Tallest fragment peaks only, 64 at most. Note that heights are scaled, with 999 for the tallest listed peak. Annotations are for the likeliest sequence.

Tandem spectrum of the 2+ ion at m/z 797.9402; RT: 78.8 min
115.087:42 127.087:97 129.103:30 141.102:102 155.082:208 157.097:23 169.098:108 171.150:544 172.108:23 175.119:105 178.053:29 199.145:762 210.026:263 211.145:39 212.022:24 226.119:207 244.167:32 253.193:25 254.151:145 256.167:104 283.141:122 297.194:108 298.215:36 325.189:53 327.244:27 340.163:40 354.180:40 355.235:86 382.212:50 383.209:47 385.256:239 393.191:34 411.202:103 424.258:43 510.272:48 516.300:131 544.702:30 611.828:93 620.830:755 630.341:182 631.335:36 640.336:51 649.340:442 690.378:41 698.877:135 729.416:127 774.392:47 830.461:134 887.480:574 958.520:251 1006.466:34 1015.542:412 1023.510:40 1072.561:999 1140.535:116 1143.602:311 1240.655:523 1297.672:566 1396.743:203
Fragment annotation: internal GP-CO (127.087), internal VG-CO (129.103), internal PA-CO (141.102), internal GP (155.082), internal VG (157.097), internal PA (169.098), a2 (171.150), y1 (175.119), b2 (199.145), internal PI (211.145), internal GPA (226.119), internal VGP (254.151), internal VVG (256.167), internal GPAG (283.141), b3 (298.215), internal VGPA (325.189), internal PAGGA (354.180), b4 (355.235), y3 (385.256), internal PAGGAG (411.202), y4 (516.300), y13-H2O++ (611.828), y13++ (620.830), y5 (630.341), y14-H2O++ (640.336), y14++ (649.340), y15++ (698.877), y6 (729.416), y7 (830.461), y8 (887.480), y9 (958.520), y10 (1015.542), y11 (1072.561), y12 (1143.602), y13 (1240.655), y14 (1297.672), y15 (1396.743)
Candidates, best first:
1. VVVGPAGGAGTVNMPIR (0.99)
Modified residues: none
Elemental formula: C69H119N21O20S
Monoisotopic mass: 1593.8661 Da
Explained intensity: 88%
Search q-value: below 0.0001
Observed mass: 1593.866 Da
Order not fixed by the main ion series: P15-I16

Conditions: The protein sample was treated with trypsin for digestion. Spectrometer: Q Exactive.